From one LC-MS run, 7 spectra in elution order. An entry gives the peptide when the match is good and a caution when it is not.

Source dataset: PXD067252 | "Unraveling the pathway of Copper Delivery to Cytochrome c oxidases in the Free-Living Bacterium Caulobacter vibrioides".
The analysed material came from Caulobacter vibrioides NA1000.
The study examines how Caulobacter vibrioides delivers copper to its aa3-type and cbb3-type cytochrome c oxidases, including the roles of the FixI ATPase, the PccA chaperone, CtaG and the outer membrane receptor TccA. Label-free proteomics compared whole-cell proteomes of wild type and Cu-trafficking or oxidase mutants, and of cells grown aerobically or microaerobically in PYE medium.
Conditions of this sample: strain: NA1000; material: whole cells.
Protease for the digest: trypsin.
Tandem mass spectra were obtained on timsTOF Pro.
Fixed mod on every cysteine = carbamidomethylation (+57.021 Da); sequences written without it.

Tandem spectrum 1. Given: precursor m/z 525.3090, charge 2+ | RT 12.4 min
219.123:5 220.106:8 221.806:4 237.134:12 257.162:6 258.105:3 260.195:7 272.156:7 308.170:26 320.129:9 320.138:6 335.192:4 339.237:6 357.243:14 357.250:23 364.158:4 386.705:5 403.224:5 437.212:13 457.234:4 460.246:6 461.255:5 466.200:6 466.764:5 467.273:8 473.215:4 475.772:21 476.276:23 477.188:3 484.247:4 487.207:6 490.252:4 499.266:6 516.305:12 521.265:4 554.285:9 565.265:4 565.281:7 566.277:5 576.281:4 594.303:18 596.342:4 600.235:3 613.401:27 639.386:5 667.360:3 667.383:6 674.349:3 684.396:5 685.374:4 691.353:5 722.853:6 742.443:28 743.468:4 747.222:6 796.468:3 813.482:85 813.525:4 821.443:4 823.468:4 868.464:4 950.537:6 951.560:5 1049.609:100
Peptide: VHAEGAKPLK
Match probability: 99%
Modifications: none
Chemical formula: C47H80N14O13
Calculated monoisotopic mass: 1048.6029 Da
Explained intensity: 63%
Assigned peaks: 219.123: b2-H2O | 237.134: b2 | 257.162: GAK internal | 258.105: AEG internal | 260.195: y2 | 308.170: b3 | 339.237: y3-H2O | 357.250: y3 | 386.705: b8-H2O++ | 437.212: b4 | 466.764: y9-H2O++ | 475.772: y9++ | 476.276: y9++ isotope | 516.305: p-H2O++ | 613.401: y6 | 742.443: y7 | 813.482: y8 | 950.537: y9 | 1049.609: p

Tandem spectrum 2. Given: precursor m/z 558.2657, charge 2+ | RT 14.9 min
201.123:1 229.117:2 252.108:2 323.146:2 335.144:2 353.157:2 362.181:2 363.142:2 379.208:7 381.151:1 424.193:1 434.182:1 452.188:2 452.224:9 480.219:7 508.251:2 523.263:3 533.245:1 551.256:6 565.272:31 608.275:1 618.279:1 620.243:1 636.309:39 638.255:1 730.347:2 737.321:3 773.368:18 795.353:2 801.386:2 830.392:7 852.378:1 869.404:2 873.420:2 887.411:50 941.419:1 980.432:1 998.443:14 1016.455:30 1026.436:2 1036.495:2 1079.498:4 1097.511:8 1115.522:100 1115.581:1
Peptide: VEGGHAGEFGR
Match probability: 99%
Modifications: none
Chemical formula: C47H70N16O16
Calculated monoisotopic mass: 1114.5156 Da
Explained intensity: 89%
Assigned peaks: 201.123: a2 | 229.117: b2 | 252.108: GGH internal | 323.146: GGHA internal | 362.181: y3-NH3 | 379.208: y3 | 381.151: EGGH internal | 452.224: a5 | 480.219: b5 | 508.251: y4 | 523.263: a6 | 533.245: b6-H2O | 551.256: b6 | 565.272: y5 | 608.275: b7 | 636.309: y6 | 737.321: b8 | 773.368: y7 | 830.392: y8 | 869.404: y9-H2O | 887.411: y9 | 941.419: b10 | 998.443: y10-H2O | 1016.455: y10 | 1115.522: p

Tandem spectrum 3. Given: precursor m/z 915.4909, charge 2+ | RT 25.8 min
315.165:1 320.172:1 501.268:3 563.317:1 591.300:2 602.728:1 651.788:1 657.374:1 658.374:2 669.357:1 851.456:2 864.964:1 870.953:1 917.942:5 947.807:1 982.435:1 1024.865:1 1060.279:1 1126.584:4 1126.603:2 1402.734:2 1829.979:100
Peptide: TVINYLPEKDRPAGEK
Match probability: 90%
Modifications: none
Chemical formula: C81H132N22O26
Calculated monoisotopic mass: 1828.9683 Da
Explained intensity: 83%
Assigned peaks: 315.165: y3-H2O | 501.268: y5 | 657.374: y6 | 864.964: y15++ | 1126.584: y10 | 1402.734: y12 | 1829.979: p

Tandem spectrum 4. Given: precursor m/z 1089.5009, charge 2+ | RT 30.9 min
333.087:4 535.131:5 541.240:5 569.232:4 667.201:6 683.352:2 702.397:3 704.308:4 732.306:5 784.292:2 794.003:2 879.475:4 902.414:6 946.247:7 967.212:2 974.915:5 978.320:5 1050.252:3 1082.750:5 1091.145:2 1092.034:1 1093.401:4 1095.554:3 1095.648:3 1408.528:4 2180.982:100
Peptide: GCDITLIETM[+15.9949]PLGEVDQDR
Match probability: 60%
Assigned peaks: 333.087: b3 | 902.414: b8

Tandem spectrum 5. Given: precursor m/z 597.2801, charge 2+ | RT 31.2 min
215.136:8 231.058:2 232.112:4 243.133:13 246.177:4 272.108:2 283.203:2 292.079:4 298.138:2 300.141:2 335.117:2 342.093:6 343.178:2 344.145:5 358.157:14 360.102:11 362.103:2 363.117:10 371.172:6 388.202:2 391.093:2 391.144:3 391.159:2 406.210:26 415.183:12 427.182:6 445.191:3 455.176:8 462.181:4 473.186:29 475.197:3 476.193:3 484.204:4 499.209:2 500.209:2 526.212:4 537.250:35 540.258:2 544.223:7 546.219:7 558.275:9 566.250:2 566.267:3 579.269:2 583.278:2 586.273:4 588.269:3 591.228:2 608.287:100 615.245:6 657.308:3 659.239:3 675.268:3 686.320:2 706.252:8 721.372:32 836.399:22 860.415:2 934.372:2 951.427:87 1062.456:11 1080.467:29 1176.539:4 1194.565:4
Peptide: LEDDIAMCVK
Match probability: 99%
Modifications: only the fixed ones
Chemical formula: C49H84N12O18S2
Calculated monoisotopic mass: 1192.5468 Da
Explained intensity: 82%
Assigned peaks: 215.136: a2 | 231.058: DD internal | 243.133: b2 | 246.177: y2 | 292.079: MC internal | 342.093: EDD-H2O internal | 344.145: DDI internal | 358.157: b3 | 360.102: EDD internal | 363.117: AMC internal | 388.202: y3-H2O | 391.144: MCV internal | 406.210: y3 | 415.183: DDIA internal | 445.191: a4 | 455.176: b4-H2O | 462.181: AMCV internal | 473.186: b4 | 537.250: y4 | 558.275: a5 | 586.273: b5 | 588.269: p-H2O++ | 608.287: y5 | 657.308: b6 | 721.372: y6 | 836.399: y7 | 951.427: y8 | 1062.456: y9-H2O | 1080.467: y9

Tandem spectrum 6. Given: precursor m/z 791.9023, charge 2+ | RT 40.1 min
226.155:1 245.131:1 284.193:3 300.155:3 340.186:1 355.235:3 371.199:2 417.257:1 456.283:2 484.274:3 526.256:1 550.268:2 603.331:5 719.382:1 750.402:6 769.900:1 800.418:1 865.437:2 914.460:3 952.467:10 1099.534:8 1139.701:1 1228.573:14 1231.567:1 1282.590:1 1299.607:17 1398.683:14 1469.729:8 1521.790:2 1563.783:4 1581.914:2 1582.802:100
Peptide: LAVAEFSDFWNRK
Match probability: 99%
Modifications: none
Chemical formula: C74H107N19O20
Calculated monoisotopic mass: 1581.7940 Da
Explained intensity: 90%
Assigned peaks: 284.193: b3 | 300.155: VAE internal | 355.235: b4 | 417.257: y3 | 456.283: a5 | 484.274: b5 | 550.268: y8++ | 603.331: y4 | 750.402: y5 | 865.437: y6 | 952.467: y7 | 1099.534: y8 | 1228.573: y9 | 1282.590: y10-NH3 | 1299.607: y10 | 1398.683: y11 | 1469.729: y12 | 1582.802: p

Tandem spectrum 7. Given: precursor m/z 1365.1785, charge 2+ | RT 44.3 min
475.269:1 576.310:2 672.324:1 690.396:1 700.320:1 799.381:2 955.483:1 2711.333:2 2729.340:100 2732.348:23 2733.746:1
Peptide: LDEGDGIVGVAVCNADQDVLLTTAAGR
Match probability: 60%
Assigned peaks: 475.269: y5 | 576.310: y6 | 672.324: a7 | 700.320: b7 | 799.381: b8 | 955.483: b10